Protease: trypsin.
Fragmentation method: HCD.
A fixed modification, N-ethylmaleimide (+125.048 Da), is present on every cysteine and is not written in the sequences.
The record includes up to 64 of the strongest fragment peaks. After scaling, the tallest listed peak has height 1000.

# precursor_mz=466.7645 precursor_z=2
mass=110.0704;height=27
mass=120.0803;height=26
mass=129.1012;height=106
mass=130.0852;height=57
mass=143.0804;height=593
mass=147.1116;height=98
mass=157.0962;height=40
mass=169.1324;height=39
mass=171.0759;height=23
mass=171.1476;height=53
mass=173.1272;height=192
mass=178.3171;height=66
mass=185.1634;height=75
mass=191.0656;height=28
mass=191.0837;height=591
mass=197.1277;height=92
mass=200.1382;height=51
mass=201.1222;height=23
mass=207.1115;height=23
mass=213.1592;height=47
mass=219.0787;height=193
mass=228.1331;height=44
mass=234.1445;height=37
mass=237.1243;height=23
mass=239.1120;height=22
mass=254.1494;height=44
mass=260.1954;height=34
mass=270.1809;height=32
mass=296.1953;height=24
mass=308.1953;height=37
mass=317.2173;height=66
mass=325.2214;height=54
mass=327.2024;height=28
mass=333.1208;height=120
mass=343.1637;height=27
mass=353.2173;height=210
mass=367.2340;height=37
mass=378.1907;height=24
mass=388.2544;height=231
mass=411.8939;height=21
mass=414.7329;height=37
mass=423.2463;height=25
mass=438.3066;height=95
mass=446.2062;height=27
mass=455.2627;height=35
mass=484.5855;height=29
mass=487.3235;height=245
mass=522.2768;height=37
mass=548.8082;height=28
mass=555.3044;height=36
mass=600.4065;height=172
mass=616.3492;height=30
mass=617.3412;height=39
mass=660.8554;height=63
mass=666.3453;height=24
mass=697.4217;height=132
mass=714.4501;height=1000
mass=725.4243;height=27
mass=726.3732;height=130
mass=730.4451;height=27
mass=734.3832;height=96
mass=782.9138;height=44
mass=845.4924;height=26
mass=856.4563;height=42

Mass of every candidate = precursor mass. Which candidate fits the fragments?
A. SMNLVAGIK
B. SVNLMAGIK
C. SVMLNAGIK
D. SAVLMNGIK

SMNLVAGIK, choice A. Matches (b and y ions) = 12 for A, 6 for B, 7 for C and 5 for D.

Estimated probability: 99%
Peak assignments: y1 at 147.1116, y2 at 260.1954, y3 at 317.2173, y4 at 388.2544, y5 at 487.3235, y6 at 600.4065, y7 at 714.4501, y8 at 845.4924, y8(2+) at 423.2463, b2 at 219.0787, b3 at 333.1208, b4 at 446.2062, y1-18 at 129.1012, y1-17 at 130.0852, y7-17 at 697.4217, y8-17(2+) at 414.7329, a2 at 191.0837, int LV-28 at 185.1634, int NL-28 at 200.1382, int LV at 213.1592, int NL at 228.1331, int NLV at 327.2024